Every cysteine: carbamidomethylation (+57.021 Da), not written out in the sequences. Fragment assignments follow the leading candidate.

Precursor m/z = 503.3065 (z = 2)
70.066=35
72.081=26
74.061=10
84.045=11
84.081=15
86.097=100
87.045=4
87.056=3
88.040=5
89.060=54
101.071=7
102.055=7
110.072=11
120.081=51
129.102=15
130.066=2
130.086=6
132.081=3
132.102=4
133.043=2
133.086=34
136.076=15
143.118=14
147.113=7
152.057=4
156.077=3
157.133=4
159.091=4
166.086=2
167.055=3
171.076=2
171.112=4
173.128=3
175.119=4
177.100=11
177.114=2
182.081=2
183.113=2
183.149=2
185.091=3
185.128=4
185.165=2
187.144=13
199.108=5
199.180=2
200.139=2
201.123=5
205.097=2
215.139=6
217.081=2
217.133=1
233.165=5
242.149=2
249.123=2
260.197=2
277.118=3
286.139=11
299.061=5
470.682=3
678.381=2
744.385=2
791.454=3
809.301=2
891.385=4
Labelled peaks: 147.11 [y1], 260.20 [y2], 678.38 [y6], 215.14 [b2], 129.10 [y1-H2O], 130.09 [y1-NH3], 74.06 [a1], 187.14 [a2], 84.05 [imm(E-H2O)], 84.08 [imm(K-NH3)], 86.10 [imm(L/I)], 102.06 [imm(E)], 120.08 [imm(F)]
First choice: TLLAAEFLK (outside chance)
Neutral mass: 1004.598 Da

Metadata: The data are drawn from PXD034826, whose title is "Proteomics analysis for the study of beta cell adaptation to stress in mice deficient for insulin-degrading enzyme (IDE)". The sample material stems from Mus musculus. Sample details: strain: NOD; material: pancreatic islets. The protein sample was treated with trypsin for digestion. The spectra were recorded on timsTOF. Where isotope peaks gave a fragment's charge, it was converted to its singly charged m/z.